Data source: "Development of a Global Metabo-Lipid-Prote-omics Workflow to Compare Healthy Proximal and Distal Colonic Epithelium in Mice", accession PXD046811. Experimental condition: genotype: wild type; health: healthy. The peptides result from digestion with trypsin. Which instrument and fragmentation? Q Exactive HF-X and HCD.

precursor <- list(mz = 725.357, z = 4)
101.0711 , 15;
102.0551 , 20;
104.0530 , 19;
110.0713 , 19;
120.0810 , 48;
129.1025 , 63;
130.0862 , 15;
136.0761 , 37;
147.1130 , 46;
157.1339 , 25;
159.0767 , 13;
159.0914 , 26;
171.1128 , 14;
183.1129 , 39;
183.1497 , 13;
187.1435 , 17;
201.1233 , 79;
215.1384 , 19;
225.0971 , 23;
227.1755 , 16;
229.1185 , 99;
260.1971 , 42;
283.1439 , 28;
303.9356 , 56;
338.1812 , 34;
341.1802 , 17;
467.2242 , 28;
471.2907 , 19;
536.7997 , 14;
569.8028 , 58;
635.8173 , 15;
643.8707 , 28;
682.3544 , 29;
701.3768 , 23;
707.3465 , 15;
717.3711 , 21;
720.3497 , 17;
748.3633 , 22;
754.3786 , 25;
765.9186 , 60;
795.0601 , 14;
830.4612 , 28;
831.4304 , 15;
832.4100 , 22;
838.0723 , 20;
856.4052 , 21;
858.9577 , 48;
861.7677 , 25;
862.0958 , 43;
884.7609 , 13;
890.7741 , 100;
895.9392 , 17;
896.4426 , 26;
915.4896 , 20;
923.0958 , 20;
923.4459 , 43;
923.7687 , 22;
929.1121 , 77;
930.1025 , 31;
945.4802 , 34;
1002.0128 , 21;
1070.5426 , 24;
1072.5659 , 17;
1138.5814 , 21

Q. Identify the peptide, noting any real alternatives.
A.
1) LDSAEDQHLVEMEDTLNKLQEAEIK - 0.99

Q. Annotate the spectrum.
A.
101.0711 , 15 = Imm-Q;
102.0551 , 20 = Imm-E;
104.0530 , 19 = Imm-M;
110.0713 , 19 = Imm-H;
120.0810 , 48 = n/a;
129.1025 , 63 = y1-H2O;
130.0862 , 15 = y1-NH3;
136.0761 , 37 = n/a;
147.1130 , 46 = y1;
157.1339 , 25 = n/a;
159.0767 , 13 = int. SA;
159.0914 , 26 = n/a;
171.1128 , 14 = n/a;
183.1129 , 39 = n/a;
183.1497 , 13 = n/a;
187.1435 , 17 = int. TL-CO;
201.1233 , 79 = a2;
215.1384 , 19 = int. TL;
225.0971 , 23 = n/a;
227.1755 , 16 = n/a;
229.1185 , 99 = b2;
260.1971 , 42 = y2;
283.1439 , 28 = n/a;
303.9356 , 56 = n/a;
338.1812 , 34 = n/a;
341.1802 , 17 = n/a;
467.2242 , 28 = n/a;
471.2907 , 19 = n/a;
536.7997 , 14 = y9++;
569.8028 , 58 = n/a;
635.8173 , 15 = n/a;
643.8707 , 28 = y11++;
682.3544 , 29 = n/a;
701.3768 , 23 = y12++;
707.3465 , 15 = n/a;
717.3711 , 21 = y6;
720.3497 , 17 = n/a;
748.3633 , 22 = n/a;
754.3786 , 25 = n/a;
765.9186 , 60 = y13++;
795.0601 , 14 = y20+++;
830.4612 , 28 = y7;
831.4304 , 15 = y14++;
832.4100 , 22 = n/a;
838.0723 , 20 = y21+++;
856.4052 , 21 = n/a;
858.9577 , 48 = n/a;
861.7677 , 25 = y22+++;
862.0958 , 43 = y22+++ 13C;
884.7609 , 13 = n/a;
890.7741 , 100 = y23+++;
895.9392 , 17 = y15++;
896.4426 , 26 = y15++ 13C;
915.4896 , 20 = n/a;
923.0958 , 20 = n/a;
923.4459 , 43 = n/a;
923.7687 , 22 = n/a;
929.1121 , 77 = y24+++;
930.1025 , 31 = n/a;
945.4802 , 34 = y16++;
1002.0128 , 21 = y17++;
1070.5426 , 24 = y18++;
1072.5659 , 17 = n/a;
1138.5814 , 21 = n/a